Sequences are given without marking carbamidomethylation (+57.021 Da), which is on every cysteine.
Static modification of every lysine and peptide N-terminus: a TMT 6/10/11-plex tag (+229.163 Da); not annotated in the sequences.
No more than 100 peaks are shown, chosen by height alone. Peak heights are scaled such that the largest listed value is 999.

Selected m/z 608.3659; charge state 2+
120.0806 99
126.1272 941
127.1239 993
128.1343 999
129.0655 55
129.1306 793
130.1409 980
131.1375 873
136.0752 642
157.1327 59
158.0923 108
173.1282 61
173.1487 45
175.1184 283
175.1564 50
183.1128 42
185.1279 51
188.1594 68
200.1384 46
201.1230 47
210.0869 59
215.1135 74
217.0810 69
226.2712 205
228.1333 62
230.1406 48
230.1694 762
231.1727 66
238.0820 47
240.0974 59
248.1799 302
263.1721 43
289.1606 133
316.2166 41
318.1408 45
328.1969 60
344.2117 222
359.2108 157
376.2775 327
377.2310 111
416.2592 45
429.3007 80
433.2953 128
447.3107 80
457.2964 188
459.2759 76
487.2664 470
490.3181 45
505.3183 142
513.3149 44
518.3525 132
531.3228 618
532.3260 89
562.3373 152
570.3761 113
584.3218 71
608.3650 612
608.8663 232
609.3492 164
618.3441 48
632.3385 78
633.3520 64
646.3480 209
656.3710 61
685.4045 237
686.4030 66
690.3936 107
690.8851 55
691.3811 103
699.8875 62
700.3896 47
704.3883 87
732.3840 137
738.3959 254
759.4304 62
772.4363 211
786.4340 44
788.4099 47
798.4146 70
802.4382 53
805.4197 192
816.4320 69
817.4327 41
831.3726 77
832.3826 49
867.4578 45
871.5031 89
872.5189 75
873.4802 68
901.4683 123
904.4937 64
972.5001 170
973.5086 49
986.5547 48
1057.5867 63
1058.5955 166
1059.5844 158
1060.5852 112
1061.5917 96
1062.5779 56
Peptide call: NLLN[Deamidated]SVIGR (confident)
PTMs: deamidation on N4
Molecular formula: C50[13C]4H95N14[15N]O16
Monoisotopic mass: 1214.7186 Da
Precursor error: -1.1 ppm
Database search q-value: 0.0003
Protein match: ATP-dependent RNA helicase DHX30 (DHX30, Q7L2E3)
Protein positions: 55-63
Species: Homo sapiens
Measured neutral mass: 1214.717 Da
Order not shown by the fragments: I7-G8
Explained peaks:
175.1184 → y1
531.3228 → y5
646.3480 → y6
759.4304 → y7
872.5189 → y8
344.2117 → b1
457.2964 → b2
570.3761 → b3
685.4045 → b4
772.4363 → b5
871.5031 → b6
158.0923 → y1-NH3
215.1135 → y2-NH3
328.1969 → y3-NH3
513.3149 → y5-H2O
316.2166 → a1
429.3007 → a2
608.3650 → precursor++
230.1694 → whole tag
126.1272 → reporter
127.1239 → reporter
128.1343 → reporter
129.1306 → reporter
130.1409 → reporter
131.1375 → reporter
231.1727 → whole tag M+1
532.3260 → y5 M+1
608.8663 → precursor++ M+1
686.4030 → b4 M+1

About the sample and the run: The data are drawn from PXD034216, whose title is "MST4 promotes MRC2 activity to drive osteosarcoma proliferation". This sample is of Homo sapiens origin. Sample details: strain: SaOS-2; material: osteosarcoma cells; tmt mix: MST4 overexpression and empty vector control, three replicates each. Digest: trypsin. Measured on Orbitrap Fusion (HCD).